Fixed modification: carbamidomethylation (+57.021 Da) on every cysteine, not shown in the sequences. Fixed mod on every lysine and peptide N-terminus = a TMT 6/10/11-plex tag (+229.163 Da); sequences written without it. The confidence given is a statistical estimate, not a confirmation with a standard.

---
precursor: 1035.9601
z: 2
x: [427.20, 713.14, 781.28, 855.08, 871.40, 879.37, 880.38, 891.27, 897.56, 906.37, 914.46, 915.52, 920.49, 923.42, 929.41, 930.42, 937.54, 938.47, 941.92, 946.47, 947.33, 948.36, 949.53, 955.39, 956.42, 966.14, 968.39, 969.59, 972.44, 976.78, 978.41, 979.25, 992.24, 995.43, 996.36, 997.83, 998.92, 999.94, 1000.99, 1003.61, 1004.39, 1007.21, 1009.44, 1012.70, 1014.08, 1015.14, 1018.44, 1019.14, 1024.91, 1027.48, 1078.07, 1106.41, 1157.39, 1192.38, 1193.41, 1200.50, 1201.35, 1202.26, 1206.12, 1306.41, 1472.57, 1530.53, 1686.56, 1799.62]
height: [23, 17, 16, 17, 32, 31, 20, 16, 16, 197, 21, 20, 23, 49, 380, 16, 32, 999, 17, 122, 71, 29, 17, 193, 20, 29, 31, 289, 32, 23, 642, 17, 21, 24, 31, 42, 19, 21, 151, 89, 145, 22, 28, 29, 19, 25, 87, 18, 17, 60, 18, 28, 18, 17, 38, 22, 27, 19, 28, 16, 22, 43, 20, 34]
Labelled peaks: none
Peptide call: not identified

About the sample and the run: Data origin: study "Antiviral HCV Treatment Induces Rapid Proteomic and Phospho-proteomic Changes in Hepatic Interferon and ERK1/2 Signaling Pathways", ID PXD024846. Organism of origin: Homo sapiens. The study asks how the liver proteome and phosphoproteome change when chronic hepatitis C is treated with direct-acting antivirals. Paired liver biopsies from 8 patients, taken before and immediately after treatment, were TMT-labelled and analysed for global proteins and phosphopeptides. Conditions of this sample: material: liver biopsy; clinical group: chronic hepatitis C virus infection; treatment: before and after direct-acting antiviral therapy mixed in TMT plex. Spectra from Orbitrap Fusion. The fragment scans are low resolution (about ±0.5 m/z).